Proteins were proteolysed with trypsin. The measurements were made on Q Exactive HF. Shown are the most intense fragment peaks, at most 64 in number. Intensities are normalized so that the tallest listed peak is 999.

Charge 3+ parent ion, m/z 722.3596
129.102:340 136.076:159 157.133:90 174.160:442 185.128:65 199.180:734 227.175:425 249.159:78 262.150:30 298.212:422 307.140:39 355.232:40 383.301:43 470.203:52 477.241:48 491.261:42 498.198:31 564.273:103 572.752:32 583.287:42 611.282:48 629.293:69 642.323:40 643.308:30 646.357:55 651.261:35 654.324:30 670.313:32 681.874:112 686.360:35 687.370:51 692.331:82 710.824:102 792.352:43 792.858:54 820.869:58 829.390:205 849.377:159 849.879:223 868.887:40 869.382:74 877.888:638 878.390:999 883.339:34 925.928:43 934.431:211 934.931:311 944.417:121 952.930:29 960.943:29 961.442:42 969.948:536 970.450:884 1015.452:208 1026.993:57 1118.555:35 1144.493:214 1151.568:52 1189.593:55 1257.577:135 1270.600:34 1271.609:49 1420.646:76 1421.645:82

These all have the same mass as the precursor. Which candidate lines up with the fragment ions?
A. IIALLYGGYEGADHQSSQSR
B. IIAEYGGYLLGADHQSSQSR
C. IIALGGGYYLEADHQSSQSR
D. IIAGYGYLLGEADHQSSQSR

Final answer: C, IIALGGGYYLEADHQSSQSR. The counts of b and y ions that match are 12 for A, 11 for B, 21 for C and 14 for D.

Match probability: 0.99
Matched peaks:
878.390	y16^2 13C
970.450	y18^2 13C
199.180	a2
877.888	y16^2
969.948	y18^2
227.175	b2
298.212	b3
934.931	y17^2 13C
849.879	y15^2 13C
1144.493	y10
934.431	y17^2
1015.452	y9
829.390	y7
849.377	y15^2
136.076	imm Y
1257.577	y11
944.417	y8
564.273	y5
710.824	y12^2
157.133	internal IA-28
692.331	y6
1421.645	y12 13C
1420.646	y12
869.382	y16-17^2
629.293	y11^2
185.128	internal IA
820.869	y14^2
792.858	y13^2 13C
477.241	y4
792.352	y13^2
961.442	y18-17^2
355.232	internal IALG
868.887	y16-18^2
572.752	y10^2
262.150	y2
960.943	y18-18^2